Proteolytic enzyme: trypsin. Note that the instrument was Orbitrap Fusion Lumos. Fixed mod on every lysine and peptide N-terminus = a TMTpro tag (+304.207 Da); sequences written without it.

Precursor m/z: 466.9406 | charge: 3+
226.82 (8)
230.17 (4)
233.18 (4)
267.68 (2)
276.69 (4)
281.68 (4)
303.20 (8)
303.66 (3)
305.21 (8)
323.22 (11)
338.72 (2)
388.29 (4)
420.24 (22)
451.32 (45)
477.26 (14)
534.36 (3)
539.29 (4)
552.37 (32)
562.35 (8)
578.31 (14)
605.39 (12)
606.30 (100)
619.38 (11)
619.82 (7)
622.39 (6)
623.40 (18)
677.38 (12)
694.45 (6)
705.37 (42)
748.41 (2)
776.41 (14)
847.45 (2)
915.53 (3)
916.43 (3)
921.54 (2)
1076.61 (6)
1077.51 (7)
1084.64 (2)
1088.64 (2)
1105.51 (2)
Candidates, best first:
* N[+0.9840]GEVAATK (confidence 99%)
Precursor error: -0.8 ppm
Matched intensity: 78%
Bonds covered: 7 of 7
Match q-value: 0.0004
Precursor neutral mass: 1397.800 Da
Residues whose order the peaks leave open: none
Fragment assignments: y2-H2O²⁺ (267.68), y2²⁺ (276.69), y3-H2O²⁺ (303.20), intact tag (305.21), y4-H2O²⁺ (338.72), b1 (420.24), y1 (451.32), b2 (477.26), y2-H2O (534.36), y2 (552.37), a3 (578.31), y3-H2O (605.39), b3 (606.30), y3 (623.40), a4 (677.38), y4 (694.45), b4 (705.37), a5 (748.41), b5 (776.41), b6 (847.45)